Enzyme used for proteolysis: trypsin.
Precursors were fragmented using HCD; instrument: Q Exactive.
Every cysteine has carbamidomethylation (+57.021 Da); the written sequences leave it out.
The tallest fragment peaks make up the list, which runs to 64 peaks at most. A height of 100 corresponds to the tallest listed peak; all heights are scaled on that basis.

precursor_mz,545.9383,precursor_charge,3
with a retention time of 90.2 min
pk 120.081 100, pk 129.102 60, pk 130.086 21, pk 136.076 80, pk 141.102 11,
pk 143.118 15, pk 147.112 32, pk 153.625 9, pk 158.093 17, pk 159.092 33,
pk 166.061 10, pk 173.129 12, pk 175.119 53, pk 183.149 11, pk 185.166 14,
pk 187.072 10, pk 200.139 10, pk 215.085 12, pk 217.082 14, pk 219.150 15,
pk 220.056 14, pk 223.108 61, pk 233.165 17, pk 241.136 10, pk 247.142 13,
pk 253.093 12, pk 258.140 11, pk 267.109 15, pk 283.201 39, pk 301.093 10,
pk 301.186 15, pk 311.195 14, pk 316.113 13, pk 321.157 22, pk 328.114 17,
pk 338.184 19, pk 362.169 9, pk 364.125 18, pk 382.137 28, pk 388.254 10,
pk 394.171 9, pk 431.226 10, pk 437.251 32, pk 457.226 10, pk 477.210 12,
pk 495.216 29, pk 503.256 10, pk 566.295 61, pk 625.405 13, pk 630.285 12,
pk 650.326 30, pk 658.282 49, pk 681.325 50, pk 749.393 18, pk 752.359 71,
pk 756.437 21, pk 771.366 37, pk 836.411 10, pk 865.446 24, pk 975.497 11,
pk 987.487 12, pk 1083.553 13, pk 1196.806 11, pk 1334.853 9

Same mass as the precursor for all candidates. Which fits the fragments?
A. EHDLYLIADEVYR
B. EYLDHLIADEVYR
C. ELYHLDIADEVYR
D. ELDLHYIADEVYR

A, i.e. EHDLYLIADEVYR. b and y ions matched: 12 for A, 9 for B, 8 for C and 8 for D.

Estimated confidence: very strong
Ion assignments: [(175.119, "y1"), (338.184, "y2"), (437.251, "y3"), (566.295, "y4"), (681.325, "y5"), (752.359, "y6"), (865.446, "y7"), (267.109, "b2"), (382.137, "b3"), (495.216, "b4"), (658.282, "b5"), (771.366, "b6"), (158.093, "y1-NH3"), (321.157, "y2-NH3"), (364.125, "b3-H2O"), (477.210, "b4-H2O"), (630.285, "a5"), (187.072, "internal AD"), (253.093, "internal HD"), (316.113, "internal ADE"), (136.076, "immonium Y")]